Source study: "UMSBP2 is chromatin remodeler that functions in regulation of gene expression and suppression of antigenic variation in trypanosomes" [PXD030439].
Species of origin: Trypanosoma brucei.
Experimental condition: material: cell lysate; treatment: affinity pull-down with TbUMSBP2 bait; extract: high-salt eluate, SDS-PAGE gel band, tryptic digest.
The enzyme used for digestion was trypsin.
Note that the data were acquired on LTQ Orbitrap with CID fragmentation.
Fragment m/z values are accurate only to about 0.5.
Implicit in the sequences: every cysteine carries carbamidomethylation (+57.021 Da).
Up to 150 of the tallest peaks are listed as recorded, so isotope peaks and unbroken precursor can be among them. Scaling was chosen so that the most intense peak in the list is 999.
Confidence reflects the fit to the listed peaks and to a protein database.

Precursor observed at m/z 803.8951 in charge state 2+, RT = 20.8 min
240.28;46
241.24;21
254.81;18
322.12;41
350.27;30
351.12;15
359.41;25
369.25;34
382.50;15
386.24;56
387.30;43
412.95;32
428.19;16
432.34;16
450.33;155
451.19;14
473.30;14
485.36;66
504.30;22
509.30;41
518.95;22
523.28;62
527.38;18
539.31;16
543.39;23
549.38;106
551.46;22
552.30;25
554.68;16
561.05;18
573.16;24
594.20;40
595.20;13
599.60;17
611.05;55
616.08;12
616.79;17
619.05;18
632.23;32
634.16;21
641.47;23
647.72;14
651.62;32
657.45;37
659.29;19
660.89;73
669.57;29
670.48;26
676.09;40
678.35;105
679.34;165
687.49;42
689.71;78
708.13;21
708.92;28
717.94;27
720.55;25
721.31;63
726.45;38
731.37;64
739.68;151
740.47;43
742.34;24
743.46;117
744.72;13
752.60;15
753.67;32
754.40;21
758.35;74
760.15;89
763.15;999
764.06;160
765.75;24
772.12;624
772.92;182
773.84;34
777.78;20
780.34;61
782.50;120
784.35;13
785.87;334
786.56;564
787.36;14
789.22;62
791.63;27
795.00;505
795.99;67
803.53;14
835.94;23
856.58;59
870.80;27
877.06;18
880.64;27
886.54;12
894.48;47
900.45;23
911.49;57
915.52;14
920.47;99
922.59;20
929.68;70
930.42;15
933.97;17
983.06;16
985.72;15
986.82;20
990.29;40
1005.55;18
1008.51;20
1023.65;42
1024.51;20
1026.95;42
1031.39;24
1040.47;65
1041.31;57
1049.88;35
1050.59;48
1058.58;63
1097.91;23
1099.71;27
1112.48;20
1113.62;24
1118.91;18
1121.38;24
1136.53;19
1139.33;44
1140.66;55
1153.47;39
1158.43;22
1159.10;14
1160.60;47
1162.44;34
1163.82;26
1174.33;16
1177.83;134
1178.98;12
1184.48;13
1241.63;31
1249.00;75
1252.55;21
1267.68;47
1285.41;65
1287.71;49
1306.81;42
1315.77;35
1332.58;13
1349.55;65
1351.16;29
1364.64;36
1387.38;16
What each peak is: 240.28: b2-H2O, 322.12: y2, 359.41: b3, 450.33: y3, 451.19: y3 13C, 549.38: y4, 678.35: y5, 687.49: b6, 739.68: y12++, 782.50: b7-H2O, 795.00: parent-H2O++, 911.49: b8-H2O, 920.47: y7, 929.68: b8, 1058.58: b9, 1140.66: b10-NH3, 1160.60: y9-NH3, 1177.83: y9, 1178.98: y9 13C, 1267.68: b11-H2O
First choice: EKTAQELEEVQM[+15.9949]R (confidence 99%)
Modifications: oxidation on M12
Elemental formula: C65H111N19O26S
Precursor error: +5.5 ppm
Observed mass: 1605.776 Da